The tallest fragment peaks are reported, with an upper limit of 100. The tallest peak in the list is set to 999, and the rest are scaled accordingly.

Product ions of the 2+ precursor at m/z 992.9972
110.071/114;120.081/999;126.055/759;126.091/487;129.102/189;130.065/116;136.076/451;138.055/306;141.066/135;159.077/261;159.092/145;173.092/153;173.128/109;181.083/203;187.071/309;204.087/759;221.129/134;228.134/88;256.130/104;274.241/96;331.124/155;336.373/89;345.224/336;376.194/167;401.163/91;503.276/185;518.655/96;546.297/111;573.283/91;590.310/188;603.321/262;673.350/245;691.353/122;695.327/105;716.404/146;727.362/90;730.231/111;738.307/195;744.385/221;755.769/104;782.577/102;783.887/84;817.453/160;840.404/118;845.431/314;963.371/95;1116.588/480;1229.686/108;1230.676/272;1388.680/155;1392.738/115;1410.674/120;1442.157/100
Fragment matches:
imm(F) 120.08
y1-18 129.10
imm(Y) 136.08
a2 159.08
b2 187.07
internal-TAT(-18.01) 256.13
internal-SNE 331.12
y4 503.28
y5-17 573.28
y5 590.31
y6 673.35
y7-17 727.36
b7-18 738.31
y7 744.39
y8 845.43
y11 1116.59
y12 1229.69
y13 1392.74
Peptide call: GEFTGTYITAVTAT(-18.01)SNEIK
Estimated probability: 0.85
Runners-up: none in contention
Mods: dehydration on T14
Molecular formula: C88H137N21O31
Mass error: +0.5 ppm
Explained intensity: 42%
Bond coverage: 9 of 18
Source protein: Avidin (AVD, P02701)
Neutral mass: 1983.980 Da
Order not shown by the fragments: G1-E2, F3-T6, T9-V11, N16-K19

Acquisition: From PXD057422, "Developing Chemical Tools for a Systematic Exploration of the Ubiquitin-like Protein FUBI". Sample from Homo sapiens. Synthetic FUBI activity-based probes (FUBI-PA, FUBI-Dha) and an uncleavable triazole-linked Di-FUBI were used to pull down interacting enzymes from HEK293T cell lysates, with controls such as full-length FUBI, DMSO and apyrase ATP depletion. Proteolytic enzyme: trypsin. Acquisition was done on Orbitrap Exploris 480. Peaks come from MaxQuant's processed lists, in which most multiply charged fragments are given as 1+.